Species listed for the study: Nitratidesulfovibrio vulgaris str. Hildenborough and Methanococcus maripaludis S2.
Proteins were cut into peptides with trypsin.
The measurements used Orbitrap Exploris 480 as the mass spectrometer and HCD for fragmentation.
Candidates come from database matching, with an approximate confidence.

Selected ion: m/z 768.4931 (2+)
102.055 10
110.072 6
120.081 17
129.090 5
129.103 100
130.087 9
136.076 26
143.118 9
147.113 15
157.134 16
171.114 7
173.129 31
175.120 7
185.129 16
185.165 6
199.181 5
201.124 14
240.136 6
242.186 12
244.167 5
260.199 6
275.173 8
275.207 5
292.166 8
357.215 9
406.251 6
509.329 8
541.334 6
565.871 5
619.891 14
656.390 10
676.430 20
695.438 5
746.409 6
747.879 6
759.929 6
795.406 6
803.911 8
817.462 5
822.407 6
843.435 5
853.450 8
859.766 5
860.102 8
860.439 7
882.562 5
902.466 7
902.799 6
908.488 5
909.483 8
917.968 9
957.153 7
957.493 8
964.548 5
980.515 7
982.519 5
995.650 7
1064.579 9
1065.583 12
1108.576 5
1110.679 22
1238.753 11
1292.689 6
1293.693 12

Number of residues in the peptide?
A total of 13 residues.

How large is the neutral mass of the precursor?
Mass (neutral) 1534.972 Da, computed as (m/z − 1.00728) × 2.

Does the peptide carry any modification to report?
No, nothing to report.

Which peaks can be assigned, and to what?
y1-H2O 129.103
y9 1110.679
y11++ 676.430
b2 185.129
a2 157.134
y1 147.113
y10++ 619.891
y10 1238.753
y5 656.390
int LKD 357.215
y1-NH3 130.087
b9++ 509.329
y8 995.650
y3 406.251
b5 541.334
imm H 110.072
b12++ 695.438
y7 882.562
b10++ 565.871
y2 275.207

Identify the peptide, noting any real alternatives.
AILKDILIHLMKK
P(correct): 99%